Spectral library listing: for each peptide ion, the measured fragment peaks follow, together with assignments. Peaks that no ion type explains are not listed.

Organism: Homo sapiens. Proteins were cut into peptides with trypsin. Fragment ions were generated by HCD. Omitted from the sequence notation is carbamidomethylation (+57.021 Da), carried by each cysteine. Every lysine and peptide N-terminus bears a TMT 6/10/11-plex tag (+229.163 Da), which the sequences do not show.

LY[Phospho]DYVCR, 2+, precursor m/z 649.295
[112.087,13] [immonium R-NH3]
[133.043,17] [immonium C(cam)]
[136.076,23] [immonium Y]
[158.092,16] [y1-NH3]
[175.119,73] [y1]
[216.042,15] [immonium Y(ph)]
[230.170,47] [tag ion]
[315.259,14] [a1]
[318.123,40] [y2-NH3]
[335.149,26] [y2]
[343.254,22] [b1]
[434.218,9] [y3]
[586.283,9] [b2]
[597.281,81] [y4]
[600.307,14] [prec-H3PO4²⁺]
[640.291,12] [prec-H2O²⁺]
[701.311,100] [b3]
[836.379,15] [a4]
[864.374,60] [b4]
[935.446,14] [a5]
[955.338,8] [y6]
[963.442,29] [b5]
Confidence in the match: 99%

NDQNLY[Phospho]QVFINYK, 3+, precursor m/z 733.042
[101.071,12] [immonium Q]
[120.081,58] [immonium F]
[136.076,22] [immonium Y]
[216.042,100] [immonium Y(ph)]
[230.170,53] [tag ion]
[357.121,10] [internal-LY[Phospho]]
[372.096,19] [internal-Y[Phospho]Q]
[376.275,66] [y1]
[459.240,28] [b2]
[485.181,13] [internal-LY[Phospho]Q]
[539.339,41] [y2]
[587.299,25] [b3]
[636.355,15] [y3-NH3]
[653.382,73] [y3]
[701.341,80] [b4]
[766.467,36] [y4]
[786.431,17] [a5]
[814.426,82] [b5]
[913.532,20] [y5]
[1057.458,26] [b6]
[1185.514,14] [b7]
[1186.516,18] [b7+i]
Confidence in the match: 99%

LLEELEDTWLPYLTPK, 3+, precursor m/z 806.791
[102.056,5] [immonium E]
[136.076,14] [immonium Y]
[159.092,84] [immonium W]
[227.066,5] [internal-ED-H2O]
[230.170,24] [tag ion]
[233.129,34] [internal-PY-CO]
[245.077,4] [internal-ED]
[261.124,28] [internal-PY]
[343.255,6] [b1]
[374.207,6] [internal-LPY]
[376.276,24] [y1]
[456.338,4] [b2]
[473.329,100] [y2]
[574.377,26] [y3]
[585.382,6] [b3]
[686.427,4] [a4]
[687.460,16] [y4]
[714.425,36] [b4]
[827.508,28] [b5]
[850.523,5] [y5]
[947.576,22] [y6]
[956.549,14] [b6]
[1071.577,28] [b7]
[1154.613,16] [b8-H2O]
[1172.630,23] [b8]
Confidence in the match: 99%

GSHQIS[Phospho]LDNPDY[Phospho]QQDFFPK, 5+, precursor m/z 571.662
[101.071,4] [immonium Q]
[120.081,100] [immonium F]
[136.076,12] [immonium Y]
[213.087,4] [internal-PD]
[216.042,14] [immonium Y(ph)]
[230.170,9] [tag ion]
[237.168,24] [y2²⁺]
[244.093,4] [internal-QD]
[320.174,9] [b4²⁺]
[376.275,19] [y1]
[376.716,5] [b5²⁺]
[411.226,12] [b6-H3PO4²⁺]
[456.116,8] [internal-PDY[Phospho]]
[467.769,4] [b7-H3PO4²⁺]
[473.328,68] [y2]
[511.283,11] [b3]
[525.283,7] [b8-H3PO4²⁺]
[582.304,17] [b9-H3PO4²⁺]
[584.176,4] [internal-PDY[Phospho]Q]
[620.396,3] [y3]
[631.293,6] [b9²⁺]
[639.340,6] [b4]
[688.343,11] [b11-H3PO4²⁺]
[728.820,4] [b11-NH3²⁺]
[737.331,7] [b11²⁺]
[752.423,4] [b5]
[827.264,6] [internal-PDY[Phospho]QQD]
[1163.598,5] [b9-H3PO4]
Confidence in the match: 99%